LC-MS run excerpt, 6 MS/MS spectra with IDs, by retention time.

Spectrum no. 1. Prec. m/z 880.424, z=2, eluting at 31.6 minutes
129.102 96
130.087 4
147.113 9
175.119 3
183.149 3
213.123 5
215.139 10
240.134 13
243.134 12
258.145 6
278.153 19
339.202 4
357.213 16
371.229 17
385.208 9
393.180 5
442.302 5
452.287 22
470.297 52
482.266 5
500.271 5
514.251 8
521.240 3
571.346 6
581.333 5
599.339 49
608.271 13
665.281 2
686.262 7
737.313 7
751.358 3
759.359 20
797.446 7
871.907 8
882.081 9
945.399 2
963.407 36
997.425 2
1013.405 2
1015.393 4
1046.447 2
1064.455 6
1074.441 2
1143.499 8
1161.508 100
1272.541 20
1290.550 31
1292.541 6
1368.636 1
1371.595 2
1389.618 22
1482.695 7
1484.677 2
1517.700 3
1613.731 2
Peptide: LEKVEPTPEESQDMK
Confidence: 99%
Peak assignments: 129.102 y1-H2O, 130.087 y1-NH3, 147.113 y1, 215.139 a2, 240.134 int EK-H2O, 243.134 b2, 258.145 int EK, 278.153 y2, 339.202 int EKV-H2O, 357.213 int EKV, 371.229 b3, 393.180 y3, 442.302 a4, 452.287 b4-H2O, 470.297 b4, 521.240 y4, 571.346 a5, 581.333 b5-H2O, 599.339 b5, 608.271 y5, 686.262 int PEESQD, 737.313 y6, 759.359 y13^2, 797.446 b7, 871.907 precursor-NH3^2, 945.399 y8-H2O, 963.407 y8, 1046.447 y9-H2O, 1064.455 y9, 1143.499 y10-H2O, 1161.508 y10, 1272.541 y11-H2O, 1290.550 y11, 1389.618 y12, 1482.695 b13, 1517.700 y13, 1613.731 b14

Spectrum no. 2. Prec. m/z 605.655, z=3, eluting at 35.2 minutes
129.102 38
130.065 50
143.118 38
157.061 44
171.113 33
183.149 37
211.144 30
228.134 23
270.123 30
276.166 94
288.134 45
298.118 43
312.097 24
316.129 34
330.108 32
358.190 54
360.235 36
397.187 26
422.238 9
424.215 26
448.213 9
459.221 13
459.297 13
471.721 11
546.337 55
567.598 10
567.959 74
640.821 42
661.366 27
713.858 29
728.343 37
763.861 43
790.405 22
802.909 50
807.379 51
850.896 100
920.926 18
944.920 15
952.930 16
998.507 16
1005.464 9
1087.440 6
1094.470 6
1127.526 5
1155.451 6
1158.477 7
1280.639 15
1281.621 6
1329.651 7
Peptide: IPPLNPGQGPGPNKGDTR
Confidence: 90%
Peak assignments: 183.149 a2, 211.144 b2, 276.166 y2, 448.213 y4, 567.959 y17^3, 640.821 y13^2, 802.909 y16^2, 998.507 y10, 1280.639 y13

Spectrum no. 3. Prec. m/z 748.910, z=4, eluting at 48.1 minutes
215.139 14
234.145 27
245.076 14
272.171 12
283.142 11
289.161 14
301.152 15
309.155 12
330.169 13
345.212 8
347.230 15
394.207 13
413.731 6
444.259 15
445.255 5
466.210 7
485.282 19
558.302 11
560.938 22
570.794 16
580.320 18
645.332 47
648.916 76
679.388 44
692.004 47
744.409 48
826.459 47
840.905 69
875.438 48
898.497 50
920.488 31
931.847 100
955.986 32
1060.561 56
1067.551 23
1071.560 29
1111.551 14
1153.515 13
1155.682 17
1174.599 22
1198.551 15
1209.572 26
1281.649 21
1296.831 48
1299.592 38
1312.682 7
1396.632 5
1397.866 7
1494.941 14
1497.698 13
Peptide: AQTSTDSAPRAPPSMPTPSSLKKPLVLSK
Confidence: 90%
Peak assignments: 215.139 y4-NH3^2, 234.145 y2, 283.142 b3-H2O, 301.152 b3, 347.230 y3, 648.916 y12^2, 744.409 precursor-H2O^4, 920.488 b27^3, 931.847 y27^3, 1296.831 y12, 1397.866 y13, 1494.941 y14

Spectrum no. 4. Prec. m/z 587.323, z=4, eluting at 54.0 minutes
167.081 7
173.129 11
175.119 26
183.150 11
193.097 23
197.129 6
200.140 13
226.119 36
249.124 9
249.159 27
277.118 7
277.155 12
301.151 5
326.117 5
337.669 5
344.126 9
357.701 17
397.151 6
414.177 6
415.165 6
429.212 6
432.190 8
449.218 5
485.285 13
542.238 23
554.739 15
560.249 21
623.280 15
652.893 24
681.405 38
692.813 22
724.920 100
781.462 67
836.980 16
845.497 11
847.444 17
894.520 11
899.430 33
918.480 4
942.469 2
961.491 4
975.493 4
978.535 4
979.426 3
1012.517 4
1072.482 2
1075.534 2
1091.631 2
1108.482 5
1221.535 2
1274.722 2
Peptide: QMTAQPQLSGPVIRQPPTLQR
Confidence: 90%
Peak assignments: 175.119 y1, 197.129 int PV, 226.119 int QP, 301.151 int TAQ, 344.126 b3-NH3, 414.177 b4-H2O, 415.165 b4-NH3, 432.190 b4, 542.238 b5-H2O, 560.249 b5, 652.893 y11^2, 681.405 y12^2, 724.920 y13^2, 781.462 y14^2, 836.980 y15-NH3^2, 845.497 y15^2, 1091.631 y9-NH3

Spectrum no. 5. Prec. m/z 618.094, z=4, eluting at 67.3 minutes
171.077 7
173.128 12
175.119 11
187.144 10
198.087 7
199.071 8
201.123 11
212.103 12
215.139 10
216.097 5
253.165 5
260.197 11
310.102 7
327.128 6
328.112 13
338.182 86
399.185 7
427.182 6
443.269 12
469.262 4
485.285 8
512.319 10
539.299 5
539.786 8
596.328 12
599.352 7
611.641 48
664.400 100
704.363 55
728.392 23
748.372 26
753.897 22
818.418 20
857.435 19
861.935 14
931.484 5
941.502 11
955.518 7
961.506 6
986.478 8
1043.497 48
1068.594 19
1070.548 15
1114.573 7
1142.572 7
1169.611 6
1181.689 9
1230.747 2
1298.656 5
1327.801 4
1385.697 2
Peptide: IRLESEEEGVPSTAIREISLLK
Confidence: 90%
Peak assignments: 187.144 y3^2, 253.165 b2-NH3, 260.197 y2, 443.269 y12^3, 512.319 b4, 599.352 b5, 664.400 y12^2, 728.392 b6, 857.435 b7, 986.478 b8, 1043.497 b9, 1114.573 a10, 1142.572 b10, 1230.747 y11, 1327.801 y12

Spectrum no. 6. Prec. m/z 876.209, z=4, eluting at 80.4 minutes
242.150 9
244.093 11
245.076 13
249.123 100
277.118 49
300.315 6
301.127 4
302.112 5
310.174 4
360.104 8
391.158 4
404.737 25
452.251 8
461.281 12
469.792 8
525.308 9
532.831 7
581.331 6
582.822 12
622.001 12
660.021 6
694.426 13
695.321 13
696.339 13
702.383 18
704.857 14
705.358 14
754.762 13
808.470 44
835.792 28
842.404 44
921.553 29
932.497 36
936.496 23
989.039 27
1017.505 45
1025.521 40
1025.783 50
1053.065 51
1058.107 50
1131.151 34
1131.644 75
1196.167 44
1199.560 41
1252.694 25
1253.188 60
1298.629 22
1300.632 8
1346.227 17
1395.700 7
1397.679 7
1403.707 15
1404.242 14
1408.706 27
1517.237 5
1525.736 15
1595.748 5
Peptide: KRGLPQLGTLGAGNHYAEIQVVDEIFNEYAAK
Confidence: 90%
Peak assignments: 242.150 int LGA, 391.158 int FNE, 452.251 y4, 532.831 b10^2, 622.001 b18^3, 702.383 b20^3, 842.404 y7, 932.497 b18^2, 936.496 b26^3, 989.039 b19^2, 1053.065 b20^2, 1199.560 y10, 1298.629 y11, 1397.679 y12, 1404.242 b26^2, 1525.736 y13

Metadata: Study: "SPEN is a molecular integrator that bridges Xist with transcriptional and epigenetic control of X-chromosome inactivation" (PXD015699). organism=Mus musculus. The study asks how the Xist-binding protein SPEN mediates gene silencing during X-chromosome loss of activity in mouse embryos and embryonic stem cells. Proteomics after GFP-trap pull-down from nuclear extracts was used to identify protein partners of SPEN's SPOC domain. The sample: material: nuclear extract; extract: GFP-trap immunoprecipitate. Protein digestion was performed with trypsin. For these measurements the instrument was Q Exactive HF-X and fragmentation was done by HCD.